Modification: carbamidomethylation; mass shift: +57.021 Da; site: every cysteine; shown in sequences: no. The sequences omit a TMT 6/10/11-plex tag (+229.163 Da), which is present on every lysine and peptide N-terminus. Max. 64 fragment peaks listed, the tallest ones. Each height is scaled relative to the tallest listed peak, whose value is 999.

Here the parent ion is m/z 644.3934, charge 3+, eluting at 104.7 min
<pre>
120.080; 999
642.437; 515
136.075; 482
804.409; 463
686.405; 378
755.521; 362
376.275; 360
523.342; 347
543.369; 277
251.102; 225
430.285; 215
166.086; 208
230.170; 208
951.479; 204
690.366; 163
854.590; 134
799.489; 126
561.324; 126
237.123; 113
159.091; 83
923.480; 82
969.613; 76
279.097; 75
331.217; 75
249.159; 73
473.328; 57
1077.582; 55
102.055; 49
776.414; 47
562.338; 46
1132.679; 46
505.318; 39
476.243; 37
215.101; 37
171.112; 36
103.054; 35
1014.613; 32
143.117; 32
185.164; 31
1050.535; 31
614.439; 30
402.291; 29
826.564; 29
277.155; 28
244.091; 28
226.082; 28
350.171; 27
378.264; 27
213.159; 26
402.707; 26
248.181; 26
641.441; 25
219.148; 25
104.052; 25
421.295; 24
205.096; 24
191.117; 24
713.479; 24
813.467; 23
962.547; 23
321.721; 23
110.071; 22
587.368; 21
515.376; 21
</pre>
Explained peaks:
120.080  immonium F
136.075  immonium Y
185.164  int VL-CO
213.159  int VL
215.101  int VN[Deamidated]
230.170  cleaved tag
249.159  int YI-CO
251.102  int N[Deamidated]Y-CO
277.155  int YI
279.097  int N[Deamidated]Y
331.217  b1
376.275  y1
402.291  a2
430.285  b2
515.376  a3
523.342  y2
543.369  b3
614.439  a4
642.437  b4
686.405  y3
755.521  b5
799.489  y4
854.590  b6
962.547  y5
969.613  b7
1077.582  y6
1132.679  b8
Peptide candidates:
1) TVLVLVN[Deamidated]YIYFK	0.99
Modified residues: deamidation on N7
Chemical formula: C90[13C]8H153N15[15N]2O22
Theoretical neutral mass: 1930.1585 Da
Error: -0.1 ppm
Matched intensity: 69%
Bond coverage: 11 of 11
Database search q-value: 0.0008
Observed mass: 1930.158 Da
Order taken from the database: none

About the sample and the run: Organism(s): Bos taurus. Serum proteins (35 µg) reduced with DTT, alkylated with iodoacetamide, acetone-precipitated, trypsin-digested, TMT sixplex labelled with pooled internal standard; nanoLC on C18 50 cm column, 120 min gradient, Q Exactive DDA. Sample conditions: material: serum; time: 12-24 h after calving; mixed groups: retained placenta and physiologic puerperium samples plus pooled internal standard. Cleavage enzyme: trypsin. Acquired on Q Exactive.